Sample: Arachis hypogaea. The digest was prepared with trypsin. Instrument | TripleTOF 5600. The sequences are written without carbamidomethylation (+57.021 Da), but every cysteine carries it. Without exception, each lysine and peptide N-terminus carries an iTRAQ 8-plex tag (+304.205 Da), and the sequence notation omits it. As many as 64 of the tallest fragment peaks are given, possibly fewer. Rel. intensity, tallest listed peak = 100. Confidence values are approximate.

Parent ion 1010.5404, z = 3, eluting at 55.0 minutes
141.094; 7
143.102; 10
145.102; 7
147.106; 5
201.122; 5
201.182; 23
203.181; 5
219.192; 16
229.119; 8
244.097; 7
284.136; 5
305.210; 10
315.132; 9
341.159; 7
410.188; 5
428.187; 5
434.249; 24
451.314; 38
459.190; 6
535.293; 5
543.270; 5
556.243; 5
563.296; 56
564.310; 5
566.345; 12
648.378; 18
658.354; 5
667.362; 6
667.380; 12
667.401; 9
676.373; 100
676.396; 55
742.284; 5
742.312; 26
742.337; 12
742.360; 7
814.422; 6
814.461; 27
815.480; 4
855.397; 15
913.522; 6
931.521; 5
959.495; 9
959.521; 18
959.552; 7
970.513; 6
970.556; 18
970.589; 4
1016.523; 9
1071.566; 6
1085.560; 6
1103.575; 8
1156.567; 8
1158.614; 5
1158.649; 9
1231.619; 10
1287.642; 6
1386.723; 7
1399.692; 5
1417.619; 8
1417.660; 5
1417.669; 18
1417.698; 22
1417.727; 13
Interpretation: EEIPWGSAGADIIVESTGVFTDK (confidence 99%)
Mods: only the fixed ones; Chemical formula: C122[13C]14H213N31[15N]2O44; Mass error: +4.6 ppm; Bonds covered: 16 of 22; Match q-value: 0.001; Precursor neutral mass: 3028.599 Da; Stretches of unproven order: P4-W5, A8-G9, A10-D11, V14-E15, S16-T17
Peak labels: internal DI-CO 201.122; internal DI 229.119; internal PW 284.136; cleaved tag 305.210; internal PWG 341.159; b1 434.249; y1 451.314; a2 535.293; b2 563.296; y2 566.345; a3 648.378; y3 667.401; b3 676.373; y4 814.461; y5 913.522; a5 931.521; b5 959.521; y6 970.556; b6 1016.523; b7-H2O 1085.560; b7 1103.575; y8 1158.614; b9 1231.619; y10 1386.723; b11-H2O 1399.692; b11 1417.698